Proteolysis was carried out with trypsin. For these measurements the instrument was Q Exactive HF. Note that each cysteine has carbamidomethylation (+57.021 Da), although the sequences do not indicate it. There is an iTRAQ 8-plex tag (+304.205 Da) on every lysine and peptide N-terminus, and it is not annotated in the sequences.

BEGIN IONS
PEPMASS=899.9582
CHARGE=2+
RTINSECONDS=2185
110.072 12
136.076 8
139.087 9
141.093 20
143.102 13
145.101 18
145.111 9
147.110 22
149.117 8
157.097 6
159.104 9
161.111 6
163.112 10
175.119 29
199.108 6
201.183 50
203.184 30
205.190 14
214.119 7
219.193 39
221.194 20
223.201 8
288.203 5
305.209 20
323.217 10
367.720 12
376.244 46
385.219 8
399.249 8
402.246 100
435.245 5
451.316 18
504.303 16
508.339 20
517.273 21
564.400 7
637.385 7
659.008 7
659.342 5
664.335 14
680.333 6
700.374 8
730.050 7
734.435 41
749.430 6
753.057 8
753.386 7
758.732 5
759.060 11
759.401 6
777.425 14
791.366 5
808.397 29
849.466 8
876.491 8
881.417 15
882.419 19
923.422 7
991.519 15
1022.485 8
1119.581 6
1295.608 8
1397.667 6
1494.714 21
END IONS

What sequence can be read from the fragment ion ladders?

With m/z 899.9582 and charge 2+, the precursor has a neutral mass of 1797.902 Da.

y-ion ladder, read starting at the C-terminus, from H2O plus a proton (19.018):
y1 175.119: +156.101 = R
y2 288.203: +113.084 = L/I
y3 402.246: +114.043 = N
y4 517.273: +115.027 = D
y5 680.333: +163.060 = Y
y6 808.397: +128.064 = Q
y7 923.422: +115.025 = D
y8 1022.485: +99.063 = V
y10 1295.608: +273.123 = a gap (could be C(+57.02) + L/I, or S + W, in either order)
Last y -> MH+ (whole peptide): 503.30 = a gap (could be A + Q, after taking off the terminal +304.21, in either order)

b ladder, read from the N-terminal end, beginning with a proton (1.007):
b1 376.244: +375.237 = A with the terminal +304.21
b2 504.303: +128.059 = Q
b3 664.335: +160.032 = C(+57.02)
b4 777.425: +113.090 = L/I
b5 876.491: +99.066 = V
b6 991.519: +115.028 = D
b7 1119.581: +128.062 = Q
b9 1397.667: +278.086 = a gap (could be D + Y, or M + M(+15.99), in either order)
Final b -> MH+ less water: 383.23 = a gap (residues unknown)

Peptide: AQCIVDQYDNIR | calculated mass: 1797.899 Da. Telling L from I takes more than these masses.

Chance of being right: 0.99
Annotation: immonium Y 136.076, y1 175.119, y2 288.203, b1 376.244, y3-NH3 385.219, y3 402.246, b2 504.303, y4 517.273, b3 664.335, y5 680.333, a4 749.430, b4-H2O 759.401, b4 777.425, y6-NH3 791.366, y6 808.397, b5 876.491, y7 923.422, b6 991.519, y8 1022.485, b7 1119.581, y10 1295.608, b9 1397.667